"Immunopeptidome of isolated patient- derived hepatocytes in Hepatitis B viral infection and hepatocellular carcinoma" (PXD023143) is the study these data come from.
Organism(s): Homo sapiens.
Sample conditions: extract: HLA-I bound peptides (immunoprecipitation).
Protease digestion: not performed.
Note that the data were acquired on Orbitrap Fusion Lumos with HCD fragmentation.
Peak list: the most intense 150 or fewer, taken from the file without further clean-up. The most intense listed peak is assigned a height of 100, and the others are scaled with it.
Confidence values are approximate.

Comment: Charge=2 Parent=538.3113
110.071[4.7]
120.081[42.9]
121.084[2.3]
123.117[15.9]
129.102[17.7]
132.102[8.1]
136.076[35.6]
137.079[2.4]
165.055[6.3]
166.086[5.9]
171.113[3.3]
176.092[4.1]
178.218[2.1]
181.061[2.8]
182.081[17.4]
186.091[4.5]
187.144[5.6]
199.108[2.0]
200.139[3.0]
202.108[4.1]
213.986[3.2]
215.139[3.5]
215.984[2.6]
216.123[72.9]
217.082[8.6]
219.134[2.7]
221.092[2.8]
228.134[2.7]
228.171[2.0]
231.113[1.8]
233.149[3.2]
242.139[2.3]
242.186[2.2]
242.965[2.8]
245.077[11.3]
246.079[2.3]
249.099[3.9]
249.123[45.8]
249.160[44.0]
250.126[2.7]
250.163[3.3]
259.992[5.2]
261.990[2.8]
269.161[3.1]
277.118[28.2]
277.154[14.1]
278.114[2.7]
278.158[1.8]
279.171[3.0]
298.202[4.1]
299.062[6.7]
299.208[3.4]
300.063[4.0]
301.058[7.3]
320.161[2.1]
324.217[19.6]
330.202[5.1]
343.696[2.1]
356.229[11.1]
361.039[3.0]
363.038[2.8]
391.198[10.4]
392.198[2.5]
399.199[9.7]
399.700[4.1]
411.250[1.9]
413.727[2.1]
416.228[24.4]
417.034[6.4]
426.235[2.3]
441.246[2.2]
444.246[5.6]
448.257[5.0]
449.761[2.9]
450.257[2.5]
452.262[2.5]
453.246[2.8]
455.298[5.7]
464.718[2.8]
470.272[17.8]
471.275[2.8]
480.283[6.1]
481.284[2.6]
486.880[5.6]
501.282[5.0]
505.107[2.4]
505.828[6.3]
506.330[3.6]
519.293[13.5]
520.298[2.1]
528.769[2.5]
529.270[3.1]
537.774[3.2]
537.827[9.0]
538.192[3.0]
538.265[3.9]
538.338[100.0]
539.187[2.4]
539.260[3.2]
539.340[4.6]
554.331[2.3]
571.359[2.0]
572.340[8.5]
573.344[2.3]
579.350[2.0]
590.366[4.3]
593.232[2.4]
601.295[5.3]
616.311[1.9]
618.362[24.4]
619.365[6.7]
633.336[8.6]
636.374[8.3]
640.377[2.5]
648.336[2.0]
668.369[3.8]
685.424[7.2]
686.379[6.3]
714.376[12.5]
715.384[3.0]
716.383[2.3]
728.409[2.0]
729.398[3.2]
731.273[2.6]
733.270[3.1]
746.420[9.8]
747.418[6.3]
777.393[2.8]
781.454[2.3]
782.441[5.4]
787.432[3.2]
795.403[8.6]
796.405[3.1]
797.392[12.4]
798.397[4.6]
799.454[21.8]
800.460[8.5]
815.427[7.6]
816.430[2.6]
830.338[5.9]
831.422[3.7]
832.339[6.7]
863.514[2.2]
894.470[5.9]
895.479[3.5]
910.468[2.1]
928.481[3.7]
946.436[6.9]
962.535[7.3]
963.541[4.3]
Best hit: IYNLKNPTL
Posterior probability: 0.99
Calculated mass: 1074.6073 Da; Precursor error: +0.7 ppm; Bonds covered: 8 of 8; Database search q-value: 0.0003; Protein: Carboxymethylenebutenolidase homolog (CMBL, Q96DG6); Species: Homo sapiens; Neutral mass: 1074.608 Da; Order taken from the database: none
Peaks accounted for:
249.160: a2
136.076: imm Y
470.272: int. NLKN
277.154: b2
519.293: int. YNLK
356.229: int. NLK
391.198: b3
746.420: b6
572.340: y5
132.102: y1
962.535: y8
685.424: y6
747.418: b6 isotope
444.246: y4
782.441: y7-17
330.202: y3
963.541: y8 isotope
215.139: y2-18
250.163: a2 isotope
233.149: y2
729.398: b6-17
471.275: int. NLKN isotope
392.198: b3 isotope
137.079: imm Y isotope
554.331: y5-18
781.454: y7-18
426.235: y4-18
573.344: y5 isotope
441.246: int. KNPT
520.298: int. YNLK isotope
413.727: b7-17^2+
728.409: b6-18
278.158: b2 isotope
Apparently also in the isolation window: FEYGVKAVY, 2+, precursor 538.28. Ions: y1 182.081, b2 277.118, y4 480.283, y5 579.350, y6 636.374, b7 795.403, b8 894.470, y8 928.481